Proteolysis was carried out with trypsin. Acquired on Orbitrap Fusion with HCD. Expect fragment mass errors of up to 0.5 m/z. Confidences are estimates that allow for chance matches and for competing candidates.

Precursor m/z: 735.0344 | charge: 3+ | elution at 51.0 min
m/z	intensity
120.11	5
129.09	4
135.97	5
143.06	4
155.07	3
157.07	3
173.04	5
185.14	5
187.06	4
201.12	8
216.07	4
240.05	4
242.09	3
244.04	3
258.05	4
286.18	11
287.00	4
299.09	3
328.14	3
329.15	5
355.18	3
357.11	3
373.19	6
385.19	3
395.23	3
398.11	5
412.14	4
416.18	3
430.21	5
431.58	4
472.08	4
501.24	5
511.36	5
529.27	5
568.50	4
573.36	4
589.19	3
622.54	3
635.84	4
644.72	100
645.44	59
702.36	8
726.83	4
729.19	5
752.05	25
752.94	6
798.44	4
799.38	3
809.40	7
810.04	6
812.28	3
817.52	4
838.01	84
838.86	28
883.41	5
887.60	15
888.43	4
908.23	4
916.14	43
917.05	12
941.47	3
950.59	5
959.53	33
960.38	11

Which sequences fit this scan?
GDLSGVGDVDPYYTVSLNR[Label:13C(6)15N(4)]R[Label:13C(6)15N(4)]
Chance of being right: 99%
Could also be: none

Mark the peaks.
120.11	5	?
129.09	4	?
135.97	5	?
143.06	4	?
155.07	3	b2-H2O
157.07	3	?
173.04	5	b2
185.14	5	y1
187.06	4	?
201.12	8	?
216.07	4	?
240.05	4	?
242.09	3	?
244.04	3	?
258.05	4	?
286.18	11	b3
287.00	4	?
299.09	3	?
328.14	3	?
329.15	5	?
355.18	3	b4-H2O
357.11	3	?
373.19	6	b4
385.19	3	?
395.23	3	?
398.11	5	?
412.14	4	?
416.18	3	?
430.21	5	b5
431.58	4	?
472.08	4	?
501.24	5	?
511.36	5	?
529.27	5	b6
568.50	4	?
573.36	4	?
589.19	3	?
622.54	3	?
635.84	4	?
644.72	100	y10++
645.44	59	?
702.36	8	y11++
726.83	4	?
729.19	5	?
752.05	25	y12++
752.94	6	?
798.44	4	?
799.38	3	?
809.40	7	y13++
810.04	6	?
812.28	3	?
817.52	4	?
838.01	84	y14++
838.86	28	?
883.41	5	?
887.60	15	y15++
888.43	4	?
908.23	4	?
916.14	43	y16++
917.05	12	?
941.47	3	?
950.59	5	?
959.53	33	y17++
960.38	11	?

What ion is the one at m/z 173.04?
mz=173.04; ion=b2; description=the first 2 residues (GD), charge 1+

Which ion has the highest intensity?
m/z: 644.72 | Ion: y10++ | Description: the last 10 residues (PYYTVSLNRR), charge 2+